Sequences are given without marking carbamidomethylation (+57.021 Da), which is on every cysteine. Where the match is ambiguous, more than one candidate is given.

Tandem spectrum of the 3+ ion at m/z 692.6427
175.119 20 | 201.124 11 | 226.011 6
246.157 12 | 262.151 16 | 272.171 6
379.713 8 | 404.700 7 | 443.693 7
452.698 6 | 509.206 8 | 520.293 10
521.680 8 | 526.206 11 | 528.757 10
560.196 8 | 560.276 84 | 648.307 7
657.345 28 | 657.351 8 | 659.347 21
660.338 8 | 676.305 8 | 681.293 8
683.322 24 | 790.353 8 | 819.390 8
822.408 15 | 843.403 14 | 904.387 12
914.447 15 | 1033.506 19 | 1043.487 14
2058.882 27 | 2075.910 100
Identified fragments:
175.119,y1 +R
272.171,y2 +P
520.293,y4 +FT
657.345,y5 +H
843.403,y7 +GE
914.447,y8 +A
1043.487,y9 +E
676.305,b5
790.353,b6 +N
904.387,b7 +N
452.698,b7(2+)
443.693,b7-H2O(2+)
648.307,a5
2075.910,prec
Best match: RFNEENNEEAGEHFTPR 99%
Modified residues: none
Chemical formula: C87H126N28O32
Error: -1.5 ppm
Explained intensity: 44%
Source protein: site-specific DNA-methyltransferase (adenine-specific) (PA2735, Q9I0A7)
Residues: 189-205
Residues the ladder does not order: R1-E5, G11-E12, F14-T15

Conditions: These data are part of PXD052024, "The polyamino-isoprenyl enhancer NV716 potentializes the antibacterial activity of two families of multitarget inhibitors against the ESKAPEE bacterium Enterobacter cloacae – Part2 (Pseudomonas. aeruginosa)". The sample analysed here came from Pseudomonas aeruginosa BWHPSA046. Sample conditions: strain: PAO1; material: total cell lysate; extract: streptavidin enrichment of desthiobiotin-clicked proteins. Digestion protease: trypsin. Instrument: Q Exactive Plus. Processing: isotope clusters collapsed and converted to charge 1; other peaks left as measured.